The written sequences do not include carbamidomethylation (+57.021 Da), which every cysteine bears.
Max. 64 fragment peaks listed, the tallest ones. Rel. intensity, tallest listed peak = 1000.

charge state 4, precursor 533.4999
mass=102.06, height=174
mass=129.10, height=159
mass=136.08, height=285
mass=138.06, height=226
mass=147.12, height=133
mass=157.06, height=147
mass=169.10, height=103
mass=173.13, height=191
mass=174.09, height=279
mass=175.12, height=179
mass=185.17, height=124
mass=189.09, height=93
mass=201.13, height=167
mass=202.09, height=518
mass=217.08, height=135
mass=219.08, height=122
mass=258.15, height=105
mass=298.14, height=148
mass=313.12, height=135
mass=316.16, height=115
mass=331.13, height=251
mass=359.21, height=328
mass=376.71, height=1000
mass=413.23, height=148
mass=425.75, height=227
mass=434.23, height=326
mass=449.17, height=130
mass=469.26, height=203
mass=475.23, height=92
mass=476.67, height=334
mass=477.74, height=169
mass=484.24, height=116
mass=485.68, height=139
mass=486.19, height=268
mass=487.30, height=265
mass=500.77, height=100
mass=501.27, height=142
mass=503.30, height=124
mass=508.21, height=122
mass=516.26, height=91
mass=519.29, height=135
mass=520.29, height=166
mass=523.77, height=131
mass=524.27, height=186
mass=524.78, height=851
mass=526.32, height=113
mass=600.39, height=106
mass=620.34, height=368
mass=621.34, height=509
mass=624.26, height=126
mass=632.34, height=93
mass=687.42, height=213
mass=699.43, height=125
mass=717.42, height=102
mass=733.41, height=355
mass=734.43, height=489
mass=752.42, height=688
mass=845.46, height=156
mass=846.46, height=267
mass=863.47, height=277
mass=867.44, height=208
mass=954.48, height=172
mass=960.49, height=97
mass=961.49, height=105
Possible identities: {"VLGHQSYVANDCVM[+15.9949]HNDR": 0.60}
Neutral mass: 2129.970 Da
Peak annotations: 136.08 [imm. Y], 175.12 [y1], 185.17 [a2], 434.23 [b8-NH3++], 867.44 [b8-NH3]

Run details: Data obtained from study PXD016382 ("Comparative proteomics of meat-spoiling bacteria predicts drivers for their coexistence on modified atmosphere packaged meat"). The sample: material: bacterial cells; medium: meat simulation medium; time: exponential growth phase. Proteins were digested with trypsin. How were the spectra acquired? On Q Exactive HF-X, using HCD.